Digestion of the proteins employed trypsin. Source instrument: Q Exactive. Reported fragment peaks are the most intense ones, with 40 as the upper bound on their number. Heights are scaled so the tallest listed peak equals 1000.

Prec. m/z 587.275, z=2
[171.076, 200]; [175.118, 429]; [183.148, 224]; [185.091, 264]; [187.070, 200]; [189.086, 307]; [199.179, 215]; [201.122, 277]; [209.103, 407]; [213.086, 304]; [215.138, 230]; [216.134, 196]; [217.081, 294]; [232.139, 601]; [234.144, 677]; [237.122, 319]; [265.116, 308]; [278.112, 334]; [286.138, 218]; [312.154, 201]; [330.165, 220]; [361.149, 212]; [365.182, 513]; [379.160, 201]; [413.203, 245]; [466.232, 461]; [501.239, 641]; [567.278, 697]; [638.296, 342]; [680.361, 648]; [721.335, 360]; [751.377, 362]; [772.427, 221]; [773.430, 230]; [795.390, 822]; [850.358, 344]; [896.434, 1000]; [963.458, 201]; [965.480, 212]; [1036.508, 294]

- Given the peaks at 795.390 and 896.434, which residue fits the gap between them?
  The separation is 101.044, consistent with threonine (T) at residue mass 101.048.

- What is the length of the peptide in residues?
  The peptide has 10 residues.

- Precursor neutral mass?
  The expression (m/z − 1.00728) × 2 evaluates to 1172.535 Da.

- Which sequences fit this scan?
  NYTDLTGSFR
Estimated confidence: probable, 90%

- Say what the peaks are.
  175.12  y1
278.11  b2
361.15  b3-H2O
379.16  b3
466.23  y4
567.28  y5
680.36  y6
795.39  y7
896.43  y8

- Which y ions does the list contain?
  y1, y4, y5, y6, y7 and y8.

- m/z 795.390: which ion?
  m/z 795.390: y7, the last 7 residues (DLTGSFR), charge 1+.

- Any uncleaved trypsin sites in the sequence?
  No, none.